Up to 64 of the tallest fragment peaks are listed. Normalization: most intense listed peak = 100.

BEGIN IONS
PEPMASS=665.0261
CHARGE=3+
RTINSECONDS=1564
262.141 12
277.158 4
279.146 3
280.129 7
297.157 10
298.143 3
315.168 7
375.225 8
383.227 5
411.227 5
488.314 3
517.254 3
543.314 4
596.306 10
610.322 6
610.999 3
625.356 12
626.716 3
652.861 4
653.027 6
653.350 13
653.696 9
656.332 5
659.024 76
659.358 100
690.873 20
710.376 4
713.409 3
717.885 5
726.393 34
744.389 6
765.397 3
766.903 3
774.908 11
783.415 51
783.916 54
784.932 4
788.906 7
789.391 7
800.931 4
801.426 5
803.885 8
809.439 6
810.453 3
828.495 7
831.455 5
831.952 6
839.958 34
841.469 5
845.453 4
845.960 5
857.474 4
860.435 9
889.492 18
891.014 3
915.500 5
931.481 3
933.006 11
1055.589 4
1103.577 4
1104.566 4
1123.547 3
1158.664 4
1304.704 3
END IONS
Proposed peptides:
#1 QSVLNAMANVRPSHLLDK (99%)
PTMs: none; Formula: C85H145N27O26S; Matched intensity: 74%; Bonds covered: 11 of 17; From protein: tRNA-cytidine(32) 2-sulfurtransferase (ttcA, Q1CZQ8); Position in protein: 233-250; Precursor neutral mass: 1992.056 Da; Residues whose order the peaks leave open: M7-R11, P12-S13, D17-K18
Assigned peaks:
m/z 262.141: y2
m/z 297.157: b3-H2O
m/z 298.143: b3-NH3
m/z 315.168: b3
m/z 375.225: y3
m/z 411.227: b4-NH3
m/z 488.314: y4
m/z 596.306: b6-NH3
m/z 625.356: y5
m/z 659.024: precursor-H2O³⁺
m/z 659.358: precursor-NH3³⁺
m/z 690.873: y12²⁺
m/z 717.885: y13-NH3²⁺
m/z 726.393: y13²⁺
m/z 744.389: b14-H2O²⁺
m/z 774.908: y14-NH3²⁺
m/z 783.415: y14²⁺
m/z 783.916: y14²⁺ isotope
m/z 800.931: b15-H2O²⁺
m/z 801.426: b15-NH3²⁺
m/z 809.439: y7
m/z 831.455: y15-NH3²⁺
m/z 831.952: y15-NH3²⁺ isotope
m/z 839.958: y15²⁺
m/z 857.474: b16-H2O²⁺
m/z 889.492: y16²⁺
m/z 933.006: y17²⁺

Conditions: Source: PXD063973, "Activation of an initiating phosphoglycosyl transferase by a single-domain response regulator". The material is from Myxococcus xanthus DK 1622. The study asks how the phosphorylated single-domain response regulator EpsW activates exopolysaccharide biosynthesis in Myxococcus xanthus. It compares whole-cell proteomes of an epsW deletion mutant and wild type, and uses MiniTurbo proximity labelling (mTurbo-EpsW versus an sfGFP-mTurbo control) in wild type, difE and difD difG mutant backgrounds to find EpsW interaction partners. Sample details: strain: DK1622 background; material: cells. Protease used: trypsin. Precursors were fragmented using HCD; instrument: Orbitrap Exploris 480.